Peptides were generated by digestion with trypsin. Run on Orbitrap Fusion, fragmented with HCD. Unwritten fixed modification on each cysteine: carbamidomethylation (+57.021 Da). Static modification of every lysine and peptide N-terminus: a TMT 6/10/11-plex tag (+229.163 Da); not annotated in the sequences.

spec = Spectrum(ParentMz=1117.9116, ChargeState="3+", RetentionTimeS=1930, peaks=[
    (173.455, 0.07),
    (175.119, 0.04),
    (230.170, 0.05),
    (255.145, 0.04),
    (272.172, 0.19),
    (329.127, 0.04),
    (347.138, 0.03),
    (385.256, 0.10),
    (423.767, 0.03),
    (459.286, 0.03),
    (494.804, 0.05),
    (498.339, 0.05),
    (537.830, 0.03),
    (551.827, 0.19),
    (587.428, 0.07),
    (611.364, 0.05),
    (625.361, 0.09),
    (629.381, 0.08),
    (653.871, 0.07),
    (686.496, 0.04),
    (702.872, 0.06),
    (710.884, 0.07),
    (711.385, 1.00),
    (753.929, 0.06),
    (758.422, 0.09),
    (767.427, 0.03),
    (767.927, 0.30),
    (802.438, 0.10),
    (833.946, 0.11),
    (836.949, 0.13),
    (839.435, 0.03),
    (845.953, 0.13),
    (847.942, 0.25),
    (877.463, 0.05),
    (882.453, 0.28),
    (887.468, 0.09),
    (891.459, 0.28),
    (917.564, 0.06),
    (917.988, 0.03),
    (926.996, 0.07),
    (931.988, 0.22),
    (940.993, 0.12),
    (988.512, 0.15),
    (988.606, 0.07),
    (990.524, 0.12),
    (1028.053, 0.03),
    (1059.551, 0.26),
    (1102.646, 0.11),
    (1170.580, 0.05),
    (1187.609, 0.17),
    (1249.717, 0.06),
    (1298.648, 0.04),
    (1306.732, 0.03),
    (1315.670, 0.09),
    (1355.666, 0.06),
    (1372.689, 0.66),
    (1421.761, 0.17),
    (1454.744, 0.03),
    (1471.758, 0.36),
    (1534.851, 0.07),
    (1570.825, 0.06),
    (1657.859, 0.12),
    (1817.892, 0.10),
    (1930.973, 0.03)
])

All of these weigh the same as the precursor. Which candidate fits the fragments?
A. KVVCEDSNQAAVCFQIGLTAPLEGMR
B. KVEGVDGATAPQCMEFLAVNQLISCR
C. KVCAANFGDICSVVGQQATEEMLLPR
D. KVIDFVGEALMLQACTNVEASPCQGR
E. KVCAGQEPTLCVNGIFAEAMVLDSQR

KVCAANFGDICSVVGQQATEEMLLPR (C). Matched ions (b and y): 4 for A, 3 for B, 38 for C, 3 for D and 8 for E.

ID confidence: 99%
Peak assignments:
175.12	y1
272.17	y2
385.26	y3
498.34	y4
629.38	y5
758.42	y6
887.47	y7
988.51	y8
1059.55	y9
1187.61	y10
1315.67	y11
1372.69	y12
1471.76	y13
1570.83	y14
1657.86	y15
1817.89	y16
1930.97	y17
587.43	b1
686.50	b2
423.77	b3^2
917.56	b4
459.29	b4^2
988.61	b5
494.80	b5^2
1102.65	b6
551.83	b6^2
1249.72	b7
625.36	b7^2
1306.73	b8
653.87	b8^2
1421.76	b9
711.39	b9^2
1534.85	b10
767.93	b10^2
847.94	b11^2
891.46	b12^2
940.99	b13^2
990.52	b14^2
255.15	y2-NH3
1170.58	y10-NH3
1298.65	y11-NH3
1355.67	y12-NH3
1454.74	y13-NH3
702.87	b9-NH3^2
839.44	b11-NH3^2
882.45	b12-H2O^2
931.99	b13-H2O^2
329.13	int(CSV-H2O)
347.14	int(CSV)
230.17	intact tag